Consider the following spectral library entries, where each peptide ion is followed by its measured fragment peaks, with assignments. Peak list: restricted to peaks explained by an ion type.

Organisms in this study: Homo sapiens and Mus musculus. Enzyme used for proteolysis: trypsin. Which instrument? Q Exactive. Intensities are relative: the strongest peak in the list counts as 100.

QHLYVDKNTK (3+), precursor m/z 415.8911
m=86.097 i=23 "imm(L/I)"
m=101.071 i=10 "a1"
m=110.071 i=21 "imm(H)"
m=129.102 i=100 "y1-H2O"
m=130.086 i=16 "y1-NH3"
m=136.076 i=66 "imm(Y)"
m=147.112 i=20 "y1"
m=237.139 i=11 "y4-NH3^2+"
m=244.129 i=9 "int(DK)"
m=248.114 i=34 "b2-H2O"
m=248.160 i=10 "y2"
m=249.098 i=71 "b2-NH3"
m=251.149 i=9 "int(HL)"
m=266.124 i=8 "b2"
m=344.193 i=8 "y3-H2O"
m=345.178 i=8 "y3-NH3"
m=361.198 i=38 "b3-H2O"
m=362.183 i=33 "b3-NH3"
m=379.210 i=12 "b3"
m=409.887 i=25 "parent-H2O^3+"
m=410.216 i=45 "parent-NH3^3+"
m=434.233 i=19 "y7^2+"
m=490.298 i=23 "y4"
m=524.259 i=31 "b4-H2O"
m=525.248 i=24 "b4-NH3"
m=605.324 i=50 "y5"
m=704.394 i=17 "y6"
m=867.460 i=10 "y7"
Estimated probability: 99%

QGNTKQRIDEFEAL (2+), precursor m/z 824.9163
m=120.081 i=20 "imm(F)"
m=132.102 i=16 "y1"
m=186.087 i=11 "b2"
m=203.139 i=18 "y2"
m=277.117 i=13 "int(EF)"
m=300.131 i=11 "b3"
m=384.149 i=10 "b4-NH3"
m=512.269 i=10 "b9-H2O^2+"
m=512.761 i=20 "b9-NH3^2+"
m=577.284 i=16 "b10-NH3^2+"
m=650.328 i=16 "b11-H2O^2+"
m=650.820 i=24 "b11-NH3^2+"
m=659.330 i=18 "b11^2+"
m=714.847 i=42 "b12-H2O^2+"
m=715.343 i=64 "b12-NH3^2+"
m=723.851 i=36 "b12^2+"
m=750.371 i=31 "b13-H2O^2+"
m=750.860 i=53 "b13-NH3^2+"
m=759.369 i=24 "b13^2+"
m=815.911 i=67 "parent-H2O^2+"
m=816.407 i=100 "parent-NH3^2+"
m=1120.567 i=13 "y9"
m=1170.577 i=15 "b10"
m=1248.648 i=12 "y10"
m=1446.706 i=12 "b12"
Estimated probability: 99%

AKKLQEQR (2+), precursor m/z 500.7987
m=84.045 i=49 "imm(E-H2O)"
m=84.081 i=70 "imm(K-NH3)"
m=101.071 i=45 "imm(Q)"
m=102.055 i=17 "imm(E)"
m=175.119 i=52 "y1"
m=200.139 i=40 "b2"
m=303.177 i=41 "y2"
m=401.230 i=67 "y6^2+"
m=432.222 i=24 "y3"
m=465.279 i=39 "y7^2+"
m=560.278 i=58 "y4"
m=673.361 i=78 "y5"
m=801.456 i=100 "y6"
Estimated probability: 99%